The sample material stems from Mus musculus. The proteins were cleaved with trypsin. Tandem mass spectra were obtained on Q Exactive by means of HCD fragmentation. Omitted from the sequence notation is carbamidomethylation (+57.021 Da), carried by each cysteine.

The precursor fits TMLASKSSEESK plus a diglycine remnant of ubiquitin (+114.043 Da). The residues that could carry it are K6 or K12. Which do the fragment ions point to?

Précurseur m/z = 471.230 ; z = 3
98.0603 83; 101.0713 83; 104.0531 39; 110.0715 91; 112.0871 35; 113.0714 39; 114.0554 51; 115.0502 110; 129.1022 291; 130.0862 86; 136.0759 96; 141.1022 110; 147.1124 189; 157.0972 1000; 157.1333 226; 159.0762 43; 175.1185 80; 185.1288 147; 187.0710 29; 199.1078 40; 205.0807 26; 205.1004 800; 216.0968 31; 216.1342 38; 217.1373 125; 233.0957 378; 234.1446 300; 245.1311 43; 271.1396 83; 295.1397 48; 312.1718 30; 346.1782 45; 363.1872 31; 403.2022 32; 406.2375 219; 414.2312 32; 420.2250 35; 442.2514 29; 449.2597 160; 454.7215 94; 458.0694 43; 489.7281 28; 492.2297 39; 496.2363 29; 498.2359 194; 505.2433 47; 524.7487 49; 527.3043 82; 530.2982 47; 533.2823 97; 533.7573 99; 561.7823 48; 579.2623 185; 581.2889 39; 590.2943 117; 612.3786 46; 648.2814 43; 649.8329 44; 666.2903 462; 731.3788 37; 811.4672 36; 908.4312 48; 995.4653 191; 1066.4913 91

The fragment evidence, y(1) at 147.1124, y(2) at 234.1446 and y(6) at 666.2903, agrees with K6 but not with K12. Site: K6. Peptide: TMLASK(+114.04)SSEESK.

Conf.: 99%
Assigned peaks:
y(1)	147.11
y(2)	234.14
y(3)	363.19
y(4)	492.23
y(5)	579.26
y(6)	666.29
y(7)	908.43
y(7)++	454.72
y(8)	995.47
y(8)++	498.24
y(9)	1066.49
y(9)++	533.76
y(10)++	590.29
b(2)	233.10
b(3)	346.18
y(1)-H2O	129.10
y(1)-NH3	130.09
y(2)-H2O	216.13
y(6)-H2O	648.28
y(8)-NH3++	489.73
y(9)-H2O++	524.75
y(10)-H2O++	581.29
a(2)	205.10
LA-CO internal	157.13
AS internal	159.08
LA internal	185.13
ML-CO internal	217.14
ML internal	245.13
MLAS internal	403.20
immonium M	104.05